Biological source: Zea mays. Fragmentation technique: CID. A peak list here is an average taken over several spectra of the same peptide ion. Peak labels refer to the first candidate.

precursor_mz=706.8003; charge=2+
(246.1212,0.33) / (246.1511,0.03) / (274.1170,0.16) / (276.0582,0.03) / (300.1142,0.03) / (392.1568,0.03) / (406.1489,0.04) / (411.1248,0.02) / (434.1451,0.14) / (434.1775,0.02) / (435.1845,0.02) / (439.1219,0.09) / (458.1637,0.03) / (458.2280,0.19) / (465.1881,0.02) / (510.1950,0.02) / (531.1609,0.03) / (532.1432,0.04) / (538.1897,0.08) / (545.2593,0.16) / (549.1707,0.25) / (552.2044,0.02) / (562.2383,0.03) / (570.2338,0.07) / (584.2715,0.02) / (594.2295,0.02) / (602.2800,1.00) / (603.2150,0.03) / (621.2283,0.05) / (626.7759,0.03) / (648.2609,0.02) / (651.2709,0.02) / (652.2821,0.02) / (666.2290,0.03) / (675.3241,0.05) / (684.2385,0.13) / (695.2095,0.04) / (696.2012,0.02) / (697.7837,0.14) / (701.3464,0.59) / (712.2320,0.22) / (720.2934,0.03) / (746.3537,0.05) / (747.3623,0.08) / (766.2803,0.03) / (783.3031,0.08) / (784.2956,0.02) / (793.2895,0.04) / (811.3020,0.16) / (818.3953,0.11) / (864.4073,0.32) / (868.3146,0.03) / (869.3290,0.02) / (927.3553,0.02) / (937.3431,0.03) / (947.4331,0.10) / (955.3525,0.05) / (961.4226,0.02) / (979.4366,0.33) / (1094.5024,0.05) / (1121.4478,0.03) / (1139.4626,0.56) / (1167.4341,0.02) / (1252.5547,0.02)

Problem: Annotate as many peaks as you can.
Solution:
246.15 → y2 +AR
458.23 → y4 +PD
545.26 → y5 +S
602.28 → y6 +G
701.35 → y7 +V
864.41 → y8 +Y
979.44 → y9 +D
1139.46 → y10 +C(cam)
570.23 → y10++
1252.55 → y11 +I
626.78 → y11++
274.12 → b2 +C(cam)I
434.15 → b3 +C(cam)
549.17 → b4 +D
712.23 → b5 +Y
811.30 → b6 +V
868.31 → b7 +G
955.35 → b8 +S
1167.43 → b10 +PD
584.27 → y6-H2O
961.42 → y9-H2O
1121.45 → y10-H2O
531.16 → b4-H2O
793.29 → b6-H2O
937.34 → b8-H2O
246.12 → a2
406.15 → a3
684.24 → a5
783.30 → a6
927.36 → a8
697.78 → parent-H2O++
276.06 → internal C(cam)D
300.11 → internal SPD
435.18 → internal DYVG
439.12 → internal C(cam)DY
538.19 → internal C(cam)DYV
552.20 → internal IC(cam)DY
784.30 → a6 13C
869.33 → b7 13C

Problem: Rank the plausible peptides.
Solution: C(cam)IC(cam)DYVGSPDAR, probability 99%

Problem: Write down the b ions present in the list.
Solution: b2, b3, b4, b5, b6, b7, b8 and b10.

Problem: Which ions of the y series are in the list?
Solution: y2, y4, y5, y6, y7, y8, y9, y10 and y11.